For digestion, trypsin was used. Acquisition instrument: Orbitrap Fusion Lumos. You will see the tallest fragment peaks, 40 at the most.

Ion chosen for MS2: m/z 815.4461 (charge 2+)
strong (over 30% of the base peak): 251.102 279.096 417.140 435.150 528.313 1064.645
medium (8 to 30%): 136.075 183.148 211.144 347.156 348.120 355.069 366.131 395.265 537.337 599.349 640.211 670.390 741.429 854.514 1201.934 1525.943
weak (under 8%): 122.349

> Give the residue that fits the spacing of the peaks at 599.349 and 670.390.
Taking the difference yields 71.041, in agreement with alanine (A), residue mass 71.037.

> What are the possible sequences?
DYSSLPLLAAAPQVGK
Probability: 99%
Lower-ranked matches: none close

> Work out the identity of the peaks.
mz,ion
136.075,immonium Y
183.148,LP-CO internal
211.144,LP internal
251.102,a2
279.096,b2
348.120,b3-H2O
366.131,b3
395.265,PLLA internal
435.150,b4-H2O
528.313,y5
537.337,PLLAAA internal
599.349,y6
670.390,y7
741.429,y8
854.514,y9
1064.645,y11

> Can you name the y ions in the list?
y5, y6, y7, y8, y9 and y11.

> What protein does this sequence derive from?
Coilin (coil, Q09003), residues 425 to 440 (not unique: other genes encoding it, 1).